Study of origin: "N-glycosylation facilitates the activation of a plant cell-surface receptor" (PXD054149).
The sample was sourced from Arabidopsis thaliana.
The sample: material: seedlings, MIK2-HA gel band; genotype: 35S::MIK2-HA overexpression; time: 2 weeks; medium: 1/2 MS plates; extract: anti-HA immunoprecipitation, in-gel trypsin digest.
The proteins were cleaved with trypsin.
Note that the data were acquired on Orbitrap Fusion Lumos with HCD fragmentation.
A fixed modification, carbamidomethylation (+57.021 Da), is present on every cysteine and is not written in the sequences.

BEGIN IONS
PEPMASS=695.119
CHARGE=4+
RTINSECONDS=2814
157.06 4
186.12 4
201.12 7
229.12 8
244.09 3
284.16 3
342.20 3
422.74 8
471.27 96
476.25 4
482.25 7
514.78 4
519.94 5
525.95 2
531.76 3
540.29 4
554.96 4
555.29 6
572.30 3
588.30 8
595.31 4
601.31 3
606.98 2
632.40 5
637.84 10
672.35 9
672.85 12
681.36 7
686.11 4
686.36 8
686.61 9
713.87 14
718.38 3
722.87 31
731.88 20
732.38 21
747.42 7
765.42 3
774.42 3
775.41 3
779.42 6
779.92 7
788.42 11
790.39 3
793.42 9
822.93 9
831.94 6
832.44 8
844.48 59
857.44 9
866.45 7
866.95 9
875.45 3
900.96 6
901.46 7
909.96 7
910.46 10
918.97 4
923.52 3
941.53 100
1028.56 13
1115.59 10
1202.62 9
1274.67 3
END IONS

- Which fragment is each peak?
  632.40 -> y6 | 747.42 -> y7 | 844.48 -> y8 | 422.74 -> y8++ | 941.53 -> y9 | 471.27 -> y9++ | 1028.56 -> y10 | 514.78 -> y10++ | 1115.59 -> y11 | 1202.62 -> y12 | 229.12 -> b2 | 342.20 -> b3 | 793.42 -> b7 | 531.76 -> b10++ | 588.30 -> b11++ | 1274.67 -> b12 | 637.84 -> b12++ | 681.36 -> b13++ | 731.88 -> b14++ | 788.42 -> b15++ | 525.95 -> b15+++ | 831.94 -> b16++ | 554.96 -> b16+++ | 875.45 -> b17++ | 918.97 -> b18++ | 923.52 -> y9-H2O | 775.41 -> b7-H2O | 672.35 -> b13-H2O++ | 722.87 -> b14-H2O++ | 779.42 -> b15-H2O++ | 822.93 -> b16-H2O++ | 866.45 -> b17-H2O++ | 909.96 -> b18-H2O++ | 201.12 -> a2 | 186.12 -> internal KG | 595.31 -> internal PPDATL | 555.29 -> b16+++ 13C | 672.85 -> b13-H2O++ 13C | 732.38 -> b14++ 13C | 779.92 -> b15-H2O++ 13C | 832.44 -> b16++ 13C | 866.95 -> b17-H2O++ 13C | 910.46 -> b18-H2O++ 13C

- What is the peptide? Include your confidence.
  EVIKGEHPGDLVSTLSSSPPDATLSLK - near certain, 99%